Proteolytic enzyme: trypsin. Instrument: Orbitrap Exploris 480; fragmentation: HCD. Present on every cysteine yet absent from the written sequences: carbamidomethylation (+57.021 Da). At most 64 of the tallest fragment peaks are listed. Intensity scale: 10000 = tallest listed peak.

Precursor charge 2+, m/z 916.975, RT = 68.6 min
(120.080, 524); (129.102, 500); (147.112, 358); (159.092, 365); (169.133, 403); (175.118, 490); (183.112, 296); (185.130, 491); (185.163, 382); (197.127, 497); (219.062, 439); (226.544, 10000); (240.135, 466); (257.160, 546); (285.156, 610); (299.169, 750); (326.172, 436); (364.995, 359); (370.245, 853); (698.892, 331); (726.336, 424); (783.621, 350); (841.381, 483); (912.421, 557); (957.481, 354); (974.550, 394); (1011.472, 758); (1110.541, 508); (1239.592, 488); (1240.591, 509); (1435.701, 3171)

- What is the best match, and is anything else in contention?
    LAGGVPVEVVADETTGYR: 0.99

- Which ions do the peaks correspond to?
  175.118 y1, 726.336 y6, 841.381 y7, 912.421 y8, 1011.472 y9, 1110.541 y10, 1239.592 y11, 1435.701 y13, 185.130 b2, 299.169 b4, 974.550 b11-H2O, 285.156 internal-AGGV, 326.172 internal-PVE, 1240.591 y11 iso1